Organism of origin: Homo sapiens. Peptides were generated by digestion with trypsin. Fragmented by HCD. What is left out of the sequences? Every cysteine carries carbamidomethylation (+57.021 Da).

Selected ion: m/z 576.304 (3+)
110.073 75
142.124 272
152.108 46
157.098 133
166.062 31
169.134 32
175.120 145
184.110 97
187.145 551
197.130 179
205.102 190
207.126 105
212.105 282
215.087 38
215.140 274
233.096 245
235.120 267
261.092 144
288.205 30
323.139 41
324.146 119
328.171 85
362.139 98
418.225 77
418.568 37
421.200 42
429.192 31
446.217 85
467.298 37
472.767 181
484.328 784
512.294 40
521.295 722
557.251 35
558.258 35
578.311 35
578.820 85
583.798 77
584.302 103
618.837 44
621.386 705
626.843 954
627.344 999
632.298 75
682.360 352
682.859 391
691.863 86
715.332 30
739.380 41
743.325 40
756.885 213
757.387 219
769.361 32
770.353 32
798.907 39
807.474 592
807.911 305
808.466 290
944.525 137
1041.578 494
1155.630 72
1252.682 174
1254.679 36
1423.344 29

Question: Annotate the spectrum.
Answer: 175.12 -> y1+; 288.21 -> y2+; 484.33 -> y4+; 621.39 -> y5+; 807.47 -> y6+; 944.53 -> y7+; 472.77 -> y7++; 1041.58 -> y8+; 521.30 -> y8++; 1155.63 -> y9+; 578.31 -> y9++; 1252.68 -> y10+; 626.84 -> y10++; 756.89 -> y12++; 215.14 -> b2+; 467.30 -> y4-NH3+; 682.36 -> y11-H2O++; 197.13 -> b2-H2O+; 328.17 -> b3-H2O+; 187.15 -> a2+; 184.11 -> int PN-CO; 205.10 -> int TM-CO; 207.13 -> int PH-CO; 212.11 -> int PN; 215.09 -> int TM-H2O; 233.10 -> int TM; 235.12 -> int PH; 261.09 -> int ME; 324.15 -> int HW; 362.14 -> int TME; 421.20 -> int PHW; 446.22 -> int PNPH; 558.26 -> int PHWH; 632.30 -> int PNPHW; 769.36 -> int PNPHWH; 110.07 -> immonium H; 627.34 -> y10++ iso1; 682.86 -> y11-H2O++ iso1; 757.39 -> y12++ iso1

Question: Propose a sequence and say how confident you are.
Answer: ITMEPNPHWHPVLR (0.99)

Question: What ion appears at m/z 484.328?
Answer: For m/z 484.328, the assignment is y4+: the last 4 residues (PVLR), charge 1+.